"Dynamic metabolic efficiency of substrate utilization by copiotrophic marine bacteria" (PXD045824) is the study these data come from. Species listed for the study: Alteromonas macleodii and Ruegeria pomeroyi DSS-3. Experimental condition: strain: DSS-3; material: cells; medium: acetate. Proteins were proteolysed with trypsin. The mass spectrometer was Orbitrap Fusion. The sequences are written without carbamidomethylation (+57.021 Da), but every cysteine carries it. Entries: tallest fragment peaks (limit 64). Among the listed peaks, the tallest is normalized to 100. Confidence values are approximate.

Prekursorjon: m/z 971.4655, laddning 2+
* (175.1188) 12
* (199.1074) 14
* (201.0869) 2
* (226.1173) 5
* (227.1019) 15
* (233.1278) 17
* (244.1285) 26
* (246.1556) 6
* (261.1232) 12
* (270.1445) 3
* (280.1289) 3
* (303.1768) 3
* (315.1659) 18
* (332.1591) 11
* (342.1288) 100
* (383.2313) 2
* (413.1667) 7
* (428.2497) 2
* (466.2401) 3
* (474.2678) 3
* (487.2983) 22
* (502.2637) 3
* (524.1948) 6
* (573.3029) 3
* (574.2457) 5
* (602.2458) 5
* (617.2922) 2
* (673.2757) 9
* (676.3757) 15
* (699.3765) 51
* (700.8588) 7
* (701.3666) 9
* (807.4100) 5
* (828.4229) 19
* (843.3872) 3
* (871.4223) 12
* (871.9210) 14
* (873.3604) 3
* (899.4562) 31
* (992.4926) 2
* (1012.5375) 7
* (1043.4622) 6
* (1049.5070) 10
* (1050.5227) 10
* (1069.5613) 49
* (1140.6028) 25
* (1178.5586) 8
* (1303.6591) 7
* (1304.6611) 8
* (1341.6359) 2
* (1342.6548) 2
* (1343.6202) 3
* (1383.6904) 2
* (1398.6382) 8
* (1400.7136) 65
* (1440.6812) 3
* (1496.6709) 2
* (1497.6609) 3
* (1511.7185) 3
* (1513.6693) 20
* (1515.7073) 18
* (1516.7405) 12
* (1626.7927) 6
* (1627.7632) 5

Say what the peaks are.
y(1) +R (175.1188) | y(2) +A (246.1556) | y(4) +QL (487.2983) | y(6) +PD (699.3765) | y(7) +E (828.4229) | y(8) +A (899.4562) | y(9) +L (1012.5375) | y(10) +G (1069.5613) | y(11) +A (1140.6028) | y(12) +Y (1303.6591) | y(13) +P (1400.7136) | y(13)++ (700.8588) | y(16)++ +PED (871.4223) | b(2) +EA (201.0869) | b(8) (873.3604) | b(10) +GL (1043.4622) | y(13)-NH3 (1383.6904) | y(15)-NH3 (1627.7632) | b(3)-H2O (280.1289) | b(5)-H2O (524.1948) | a(3) (270.1445) | int. PE-CO (199.1074) | int. PE (227.1019) | int. PY-CO (233.1278) | int. PY (261.1232) | int. PYA (332.1591) | int. PED (342.1288) | int. APED (413.1667) | int. PYAGL (502.2637) | int. PYAGLA (573.3029) | int. PEDPY (602.2458) | y(13)++ M+1 (701.3666) | y(16)++ M+1 (871.9210) | y(12) M+1 (1304.6611)

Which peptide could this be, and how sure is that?
EAPEDPYAGLAEPDQLAR, 99%
Probably mixed in: SGVAINGYEGGQMPLYQR, 2+, precursor 970.46. Ions: b(3) (244.1285) | y(2) (303.1768) | b(4) (315.1659) | b(5) (428.2497) | y(3) (466.2401) | y(5) (676.3757) | y(8) (992.4926) | y(10) (1178.5586) | y(12) (1398.6382)